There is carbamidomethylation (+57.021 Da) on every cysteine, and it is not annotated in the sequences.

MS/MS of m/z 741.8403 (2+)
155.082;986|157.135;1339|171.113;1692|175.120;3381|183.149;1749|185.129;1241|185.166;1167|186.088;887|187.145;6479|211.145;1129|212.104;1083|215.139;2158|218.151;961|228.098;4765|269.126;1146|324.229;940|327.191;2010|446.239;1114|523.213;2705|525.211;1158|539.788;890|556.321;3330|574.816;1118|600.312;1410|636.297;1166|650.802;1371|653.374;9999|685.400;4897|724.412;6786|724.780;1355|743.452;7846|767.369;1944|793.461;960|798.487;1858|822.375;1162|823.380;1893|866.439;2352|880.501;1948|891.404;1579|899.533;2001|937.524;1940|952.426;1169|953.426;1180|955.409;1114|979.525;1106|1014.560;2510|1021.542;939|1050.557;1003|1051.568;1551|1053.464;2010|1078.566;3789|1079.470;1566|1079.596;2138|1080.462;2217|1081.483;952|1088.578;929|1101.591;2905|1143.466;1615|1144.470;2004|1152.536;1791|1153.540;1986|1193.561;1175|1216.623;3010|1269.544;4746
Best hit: TLSETEWIGMCR
Probability correct: 0.85
Other candidates: something else (prob. 0.15)
Modifications: only the fixed ones; Elemental formula: C62H99N17O21S2; Monoisotopic mass: 1481.6643 Da; Precursor error: +1.2 ppm; Matched intensity: 12%; Cleavages seen: 5 of 11; Taxon: Chlamydomonas reinhardtii; Observed mass: 1481.666 Da
Fragment matches:
175.120 → y1
523.213 → y4
636.297 → y5
822.375 → y6
215.139 → b2
187.145 → a2
Further peaks fit a co-eluting peptide: LPILGGGGGAGGGGGPGGGGVAPPAVNR/3 at m/z 742.73, with b2 211.145, b3 324.229, y5 556.321, y6 653.374, y7 724.412, b10 793.461, y9 880.501, y10 937.524, b14 1021.542, y12 1051.568, b15 1078.566

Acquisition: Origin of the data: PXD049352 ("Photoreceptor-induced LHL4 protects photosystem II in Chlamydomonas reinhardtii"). The sample comes from Chlamydomonas reinhardtii. Mildly lysed cells crosslinked with DMTMM, thylakoids purified and separated by BN-PAGE; LHL4 bands excised, re-crosslinked, in-gel digested; 180 min LC gradient, Orbitrap Exploris 480, stepped HCD, charge 3-8. The enzyme used for digestion was trypsin. The instrument in this experiment was Orbitrap Exploris 480.